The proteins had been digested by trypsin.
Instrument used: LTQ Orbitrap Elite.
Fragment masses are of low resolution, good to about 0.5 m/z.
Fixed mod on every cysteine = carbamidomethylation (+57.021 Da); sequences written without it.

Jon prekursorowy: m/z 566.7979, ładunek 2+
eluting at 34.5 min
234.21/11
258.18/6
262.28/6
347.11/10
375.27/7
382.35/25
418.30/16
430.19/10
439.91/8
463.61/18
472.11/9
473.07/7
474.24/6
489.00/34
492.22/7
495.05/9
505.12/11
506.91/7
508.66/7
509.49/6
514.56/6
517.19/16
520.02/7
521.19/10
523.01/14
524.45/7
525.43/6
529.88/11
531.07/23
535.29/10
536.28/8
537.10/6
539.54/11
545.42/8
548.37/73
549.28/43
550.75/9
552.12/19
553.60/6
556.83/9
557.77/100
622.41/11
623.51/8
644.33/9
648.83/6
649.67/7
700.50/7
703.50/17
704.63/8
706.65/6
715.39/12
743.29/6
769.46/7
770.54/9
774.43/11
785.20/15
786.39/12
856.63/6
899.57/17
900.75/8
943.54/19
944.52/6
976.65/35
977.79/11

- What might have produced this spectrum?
  GVSDADVAAISK (prob. 99%)

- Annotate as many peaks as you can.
  234.21  y2+
418.30  y4+
703.50  y7+
774.43  y8+
976.65  y10+
489.00  y10++
430.19  b5+
545.42  b6+
644.33  b7+
715.39  b8+
899.57  b10+
557.77  precursor-H2O++
704.63  y7+ 13C
900.75  b10+ 13C
977.79  y10+ 13C

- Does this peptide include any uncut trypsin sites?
  None were missed.

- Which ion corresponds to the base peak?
  m/z 557.77: precursor-H2O++, the whole peptide after loss of water.

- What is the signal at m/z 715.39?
  m/z 715.39 corresponds to b8+, i.e. the first 8 residues (GVSDADVA), charge 1+.